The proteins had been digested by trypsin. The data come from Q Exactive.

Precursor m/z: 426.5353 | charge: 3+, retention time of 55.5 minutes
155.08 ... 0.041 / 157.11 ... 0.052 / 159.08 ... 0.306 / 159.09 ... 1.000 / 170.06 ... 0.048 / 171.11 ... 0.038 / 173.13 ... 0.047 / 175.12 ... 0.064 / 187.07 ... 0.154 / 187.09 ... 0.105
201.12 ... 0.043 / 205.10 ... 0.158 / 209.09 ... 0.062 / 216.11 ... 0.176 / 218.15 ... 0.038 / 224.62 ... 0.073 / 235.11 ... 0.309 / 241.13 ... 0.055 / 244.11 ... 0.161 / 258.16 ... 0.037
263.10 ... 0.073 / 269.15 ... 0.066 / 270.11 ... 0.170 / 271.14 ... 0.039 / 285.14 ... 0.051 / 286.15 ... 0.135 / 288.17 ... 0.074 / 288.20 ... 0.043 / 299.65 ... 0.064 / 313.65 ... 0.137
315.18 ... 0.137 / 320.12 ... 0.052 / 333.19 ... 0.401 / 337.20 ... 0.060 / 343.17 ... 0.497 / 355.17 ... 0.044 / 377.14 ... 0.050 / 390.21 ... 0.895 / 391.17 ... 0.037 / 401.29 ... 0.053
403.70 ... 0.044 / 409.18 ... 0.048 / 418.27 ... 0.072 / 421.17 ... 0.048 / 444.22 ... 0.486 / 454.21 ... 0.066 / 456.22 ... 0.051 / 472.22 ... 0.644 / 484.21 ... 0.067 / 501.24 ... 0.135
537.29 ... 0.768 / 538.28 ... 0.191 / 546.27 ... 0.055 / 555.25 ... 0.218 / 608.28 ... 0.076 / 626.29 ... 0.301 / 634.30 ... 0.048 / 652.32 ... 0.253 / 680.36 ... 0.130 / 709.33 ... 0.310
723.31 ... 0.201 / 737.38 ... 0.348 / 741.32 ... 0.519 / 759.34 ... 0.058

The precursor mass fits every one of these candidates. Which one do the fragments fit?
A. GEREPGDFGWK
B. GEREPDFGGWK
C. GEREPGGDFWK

Candidate A. b and y ions matched to peaks: 16 for A, 10 for B and 12 for C.

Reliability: near certain
Fragment assignments:
immonium W 159.09
y3 390.21
y4 537.29
b4 472.22
b7 741.32
b3 343.17
a4 444.22
y2 333.19
y6 709.33
int. DF-CO 235.11
a2 159.08
b6 626.29
y5 652.32
b7-H2O 723.31
int. GW-CO 216.11
int. PGD 270.11
int. GW 244.11
int. FG 205.10
b2 187.07
a3 315.18
b6++ 313.65
int. ER 286.15
b6-H2O 608.28
int. DF 263.10
b4-H2O 454.21
y4++ 269.15
y9++ 546.27
int. GDF 320.12
b5++ 285.14
int. GDFG 377.14
y5-H2O 634.30
y7++ 403.70
y6++ 355.17
int. PG 155.08
int. ER-CO 258.16